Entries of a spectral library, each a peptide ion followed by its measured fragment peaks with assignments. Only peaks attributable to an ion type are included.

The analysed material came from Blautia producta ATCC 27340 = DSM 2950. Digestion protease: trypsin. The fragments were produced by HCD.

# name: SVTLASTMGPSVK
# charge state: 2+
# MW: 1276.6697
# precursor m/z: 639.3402
#m/e	Relative	assignment
129.102	460	y1-H2O+
130.086	170	y1-NH3+
147.112	205	y1+
159.112	676	a2+
173.128	250	int VT-CO
183.112	86	int VT-H2O
187.107	542	b2+
187.143	788	int TL-CO
201.122	557	int VT
215.138	418	int TL
270.143	314	b3-H2O+
286.173	93	int TLA
288.154	321	b3+
383.227	212	b4-H2O+
430.263	244	y4+
487.286	472	y5+
618.323	206	y6+
719.371	255	y7+
806.402	734	y8+
859.429	91	y9-H2O+
877.438	1000	y9+
990.523	354	y10+
1091.569	537	y11+
$$$$
Reliability: confident, 99%

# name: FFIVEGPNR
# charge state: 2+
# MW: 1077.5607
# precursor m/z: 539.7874
#m/e	Relative	assignment
102.055	159	immonium E
120.080	1000	immonium F
155.081	33	int GP
175.118	101	y1+
185.164	104	int IV-CO
201.122	93	int VE-CO
213.158	71	int IV
229.117	53	int VE
267.148	777	a2+
295.142	545	b2+
369.184	33	y3-NH3+
386.211	67	y3+
408.227	105	b3+
426.203	73	y4-NH3+
443.233	606	y4+
554.259	51	y5-H2O+
555.254	50	y5-NH3+
572.276	519	y5+
671.346	760	y6+
784.426	832	y7+
931.494	118	y8+
$$$$
Reliability: confident, 99%

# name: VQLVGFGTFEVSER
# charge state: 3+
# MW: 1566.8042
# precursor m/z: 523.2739
#m/e	Relative	assignment
102.055	204	immonium E
120.081	1000	immonium F
175.119	196	y1+
185.164	181	int LV-CO
187.107	61	int VS
189.086	43	int SE-CO
199.069	48	int SE-H2O
211.107	108	b2-NH3+
213.159	80	int LV
217.082	54	int SE
221.129	59	int TF-CO
228.133	342	b2+
249.123	102	int TF
277.118	117	int FE
304.161	82	y2+
324.189	45	b3-NH3+
341.217	202	b3+
391.192	386	y3+
453.718	65	y8-H2O++
490.261	636	y4+
601.292	116	y5-H2O+
619.303	609	y5+
766.373	349	y6+
867.413	47	y7+
906.427	123	y8-H2O+
1110.525	207	y10-H2O+
1128.529	70	y10+
$$$$
Reliability: confident, 99%

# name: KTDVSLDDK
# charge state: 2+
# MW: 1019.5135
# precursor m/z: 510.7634
#m/e	Relative	assignment
101.107	76	a1+
129.102	1000	y1-H2O+
130.086	170	y1-NH3+
147.112	309	y1+
187.107	50	int VS
212.138	44	b2-H2O+
213.124	47	b2-NH3+
217.080	66	int TD
230.150	71	b2+
244.127	89	y2-H2O+
245.112	49	y2-NH3+
262.138	713	y2+
316.149	109	int TDV
328.147	50	b3-NH3+
345.175	72	b3+
377.166	189	y3+
403.178	62	int TDVS
427.216	61	b4-NH3+
444.240	42	b4+
490.250	80	y4+
501.756	99	parent-H2O++
502.250	185	parent-NH3++
531.274	34	b5+
559.275	46	y5-H2O+
577.279	314	y5+
676.347	235	y6+
741.367	48	b7-H2O+
759.386	320	b7+
774.341	37	y7-NH3+
791.374	458	y7+
874.413	233	b8+
892.421	980	y8+
$$$$
Reliability: confident, 99%